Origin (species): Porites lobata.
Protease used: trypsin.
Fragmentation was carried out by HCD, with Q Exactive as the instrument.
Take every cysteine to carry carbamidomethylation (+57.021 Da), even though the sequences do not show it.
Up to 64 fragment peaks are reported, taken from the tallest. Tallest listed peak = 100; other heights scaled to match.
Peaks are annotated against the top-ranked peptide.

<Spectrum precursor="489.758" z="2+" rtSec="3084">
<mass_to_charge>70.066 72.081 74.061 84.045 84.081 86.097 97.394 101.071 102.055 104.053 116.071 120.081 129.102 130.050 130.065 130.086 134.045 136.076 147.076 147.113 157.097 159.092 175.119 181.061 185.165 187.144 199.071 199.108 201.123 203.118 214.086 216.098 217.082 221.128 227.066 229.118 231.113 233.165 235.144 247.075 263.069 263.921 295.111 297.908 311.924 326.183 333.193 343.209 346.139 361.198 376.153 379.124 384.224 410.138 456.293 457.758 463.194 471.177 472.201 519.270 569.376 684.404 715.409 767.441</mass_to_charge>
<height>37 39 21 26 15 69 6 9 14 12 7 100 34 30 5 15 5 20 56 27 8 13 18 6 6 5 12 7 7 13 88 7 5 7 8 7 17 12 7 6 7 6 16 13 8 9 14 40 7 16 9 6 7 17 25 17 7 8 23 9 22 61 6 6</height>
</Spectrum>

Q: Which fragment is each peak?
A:
175.119: y1 +R
343.209: y3 +PA
456.293: y4 +L
569.376: y5 +L
684.404: y6 +D
295.111: b2 +FM(ox)
410.138: b3 +D
326.183: y3-17
767.441: y7-64
231.113: b2-64
346.139: b3-64
457.758: parent-64^2
376.153: internal M(ox)DL
70.066: Imm-P
86.097: Imm-L/I
104.053: Imm-M
120.081: Imm-F

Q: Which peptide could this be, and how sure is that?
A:
  FM(ox)DLLPAR (very high, 99%)

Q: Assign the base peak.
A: Peak at m/z 120.081, assigned Imm-F: the immonium ion of phenylalanine.